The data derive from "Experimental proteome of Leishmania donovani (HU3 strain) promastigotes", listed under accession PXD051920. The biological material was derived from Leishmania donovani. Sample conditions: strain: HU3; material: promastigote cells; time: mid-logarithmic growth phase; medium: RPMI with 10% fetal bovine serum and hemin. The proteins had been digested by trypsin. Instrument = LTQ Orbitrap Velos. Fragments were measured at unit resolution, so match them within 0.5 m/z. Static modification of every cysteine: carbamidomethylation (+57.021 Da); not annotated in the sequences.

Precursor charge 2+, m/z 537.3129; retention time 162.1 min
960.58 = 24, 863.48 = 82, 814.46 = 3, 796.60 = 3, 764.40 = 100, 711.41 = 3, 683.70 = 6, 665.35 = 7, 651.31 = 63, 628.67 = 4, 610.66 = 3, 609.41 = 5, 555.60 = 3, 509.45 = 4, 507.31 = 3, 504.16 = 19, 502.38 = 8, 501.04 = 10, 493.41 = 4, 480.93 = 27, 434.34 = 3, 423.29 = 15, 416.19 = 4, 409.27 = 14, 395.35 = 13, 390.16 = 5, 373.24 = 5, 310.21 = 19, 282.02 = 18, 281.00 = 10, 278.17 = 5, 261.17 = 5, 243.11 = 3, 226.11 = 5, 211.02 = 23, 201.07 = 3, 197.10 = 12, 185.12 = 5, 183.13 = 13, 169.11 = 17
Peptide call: LPVLLEMMK (prob. 99%)
Modifications: none | Formula: C49H88N10O12S2 | Calculated monoisotopic mass: 1072.6025 Da | Share of listed intensity explained: 71% | Backbone bonds with an ion: 6 of 8
Peak assignments:
m/z 183.13: a2
m/z 211.02: b2
m/z 278.17: y2
m/z 310.21: b3
m/z 395.35: a4
m/z 409.27: y3
m/z 423.29: b4
m/z 480.93: y8^2
m/z 651.31: y5
m/z 665.35: b6
m/z 764.40: y6
m/z 796.60: b7
m/z 863.48: y7
m/z 960.58: y8